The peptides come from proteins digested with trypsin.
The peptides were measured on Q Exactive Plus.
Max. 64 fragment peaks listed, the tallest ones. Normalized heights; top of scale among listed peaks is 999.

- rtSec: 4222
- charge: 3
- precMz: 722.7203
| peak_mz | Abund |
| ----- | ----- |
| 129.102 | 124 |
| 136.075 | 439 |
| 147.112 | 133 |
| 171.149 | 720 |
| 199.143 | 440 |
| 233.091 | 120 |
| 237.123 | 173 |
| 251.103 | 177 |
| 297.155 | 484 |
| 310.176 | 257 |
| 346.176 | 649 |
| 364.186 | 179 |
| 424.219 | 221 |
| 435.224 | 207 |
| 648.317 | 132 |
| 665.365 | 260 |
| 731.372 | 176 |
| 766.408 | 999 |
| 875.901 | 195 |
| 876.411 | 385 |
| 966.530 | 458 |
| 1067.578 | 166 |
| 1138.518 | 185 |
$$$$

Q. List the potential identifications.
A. YSLAPAQPGTLTTVTGALNYK, probability 99%

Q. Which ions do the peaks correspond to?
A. y1 +K = 147.11, y2 +Y = 310.18, y3 +N = 424.22, y6 +GAL = 665.37, y7 +T = 766.41, y9 +TV = 966.53, y10 +T = 1067.58, b2 +YS = 251.10, b3 +L = 364.19, b4 +A = 435.22, b7 +PAQ = 731.37, y1-H2O = 129.10, b2-H2O = 233.09, b3-H2O = 346.18, PAQ internal = 297.16, imm. Y = 136.08